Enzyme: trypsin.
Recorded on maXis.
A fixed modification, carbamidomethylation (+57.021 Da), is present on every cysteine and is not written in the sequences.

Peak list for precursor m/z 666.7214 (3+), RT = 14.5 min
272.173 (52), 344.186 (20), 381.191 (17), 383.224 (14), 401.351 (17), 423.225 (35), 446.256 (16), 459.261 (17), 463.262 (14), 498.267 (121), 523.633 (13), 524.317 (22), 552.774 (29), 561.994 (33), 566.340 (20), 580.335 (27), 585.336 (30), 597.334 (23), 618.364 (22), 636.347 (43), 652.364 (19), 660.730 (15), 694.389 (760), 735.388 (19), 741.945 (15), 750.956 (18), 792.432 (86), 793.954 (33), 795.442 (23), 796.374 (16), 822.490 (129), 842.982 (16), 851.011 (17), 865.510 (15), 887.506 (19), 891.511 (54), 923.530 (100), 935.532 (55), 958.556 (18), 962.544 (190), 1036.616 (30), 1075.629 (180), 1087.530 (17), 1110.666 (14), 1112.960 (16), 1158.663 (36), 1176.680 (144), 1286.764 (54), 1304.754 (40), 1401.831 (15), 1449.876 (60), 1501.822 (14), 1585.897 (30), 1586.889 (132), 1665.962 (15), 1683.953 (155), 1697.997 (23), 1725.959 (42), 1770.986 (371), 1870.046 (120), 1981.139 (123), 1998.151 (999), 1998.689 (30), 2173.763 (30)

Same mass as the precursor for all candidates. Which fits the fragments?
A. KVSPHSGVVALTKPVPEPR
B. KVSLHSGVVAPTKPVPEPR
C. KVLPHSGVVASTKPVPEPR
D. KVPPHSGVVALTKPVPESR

Result: A, KVSPHSGVVALTKPVPEPR.

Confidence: secure, 99%
Peaks accounted for: y2+ 272.173, int HSGV 381.191, int PVPE 423.225, b9++ 446.256, y4+ 498.267, y16+++ 561.994, b12-NH3++ 580.335, y5+ 597.334, b6+ 636.347, y6+ 694.389, b15-H2O++ 741.945, b15++ 750.956, b8+ 792.432, y15++ 793.954, y7+ 822.490, b9+ 891.511, y8+ 923.530, y18++ 935.532, b10+ 962.544, y9+ 1036.616, b11+ 1075.629, b12-H2O+ 1158.663, b12+ 1176.680, b13-H2O+ 1286.764, b13+ 1304.754, b14+ 1401.831, y15+ 1586.889, y16-H2O+ 1665.962, y16+ 1683.953, y17+ 1770.986, y18+ 1870.046, precursor+ 1998.151